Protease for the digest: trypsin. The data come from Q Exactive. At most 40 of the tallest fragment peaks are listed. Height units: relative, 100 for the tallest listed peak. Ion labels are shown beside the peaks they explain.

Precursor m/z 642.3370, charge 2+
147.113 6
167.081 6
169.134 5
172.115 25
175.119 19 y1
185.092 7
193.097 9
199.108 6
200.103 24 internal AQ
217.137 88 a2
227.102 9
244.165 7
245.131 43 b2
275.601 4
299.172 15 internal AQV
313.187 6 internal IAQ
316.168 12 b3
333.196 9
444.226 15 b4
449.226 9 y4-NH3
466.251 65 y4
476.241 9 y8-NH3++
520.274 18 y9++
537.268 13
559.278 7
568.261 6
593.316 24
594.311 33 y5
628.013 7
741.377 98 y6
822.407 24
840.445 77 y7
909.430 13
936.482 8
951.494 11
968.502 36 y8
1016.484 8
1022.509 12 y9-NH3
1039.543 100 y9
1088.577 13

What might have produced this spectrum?
MIAQVFQPGHR
Est. probability: 0.99

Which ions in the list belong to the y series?
y1, y4, y5, y6, y7, y8 and y9.

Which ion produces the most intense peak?
m/z: 1039.543 | Ion: y9 | Description: the last 9 residues (AQVFQPGHR), charge 1+

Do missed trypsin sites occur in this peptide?
Count: 0.